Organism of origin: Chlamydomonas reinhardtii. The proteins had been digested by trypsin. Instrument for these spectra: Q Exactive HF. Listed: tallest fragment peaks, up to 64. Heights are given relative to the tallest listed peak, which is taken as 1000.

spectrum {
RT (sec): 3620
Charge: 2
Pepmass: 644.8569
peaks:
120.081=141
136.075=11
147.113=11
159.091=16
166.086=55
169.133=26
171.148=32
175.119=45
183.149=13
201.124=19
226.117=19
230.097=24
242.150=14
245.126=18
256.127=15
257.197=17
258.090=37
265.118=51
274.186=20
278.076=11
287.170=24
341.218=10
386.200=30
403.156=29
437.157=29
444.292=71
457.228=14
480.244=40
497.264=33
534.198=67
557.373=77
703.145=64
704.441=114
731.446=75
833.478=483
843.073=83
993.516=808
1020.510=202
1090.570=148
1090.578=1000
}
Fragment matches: 175.119 y1, 274.186 y2, 444.292 y4, 557.373 y5, 704.441 y6, 833.478 y7, 993.516 y8, 497.264 y8++, 1090.570 y9, 171.148 a2, 230.097 int(PC(cam)-CO), 258.090 int(PC(cam)), 534.198 int(PC(cam)EF), 120.081 F immonium
Assignment: VVPC(cam)EFIGIVR
Posterior probability: 99%
Alternative assignments: none in contention
Mods: carbamidomethylation on C4; Mass error: -1.3 ppm; Explained intensity: 53%; Precursor neutral mass: 1287.699 Da; Order taken from the database: G8-I9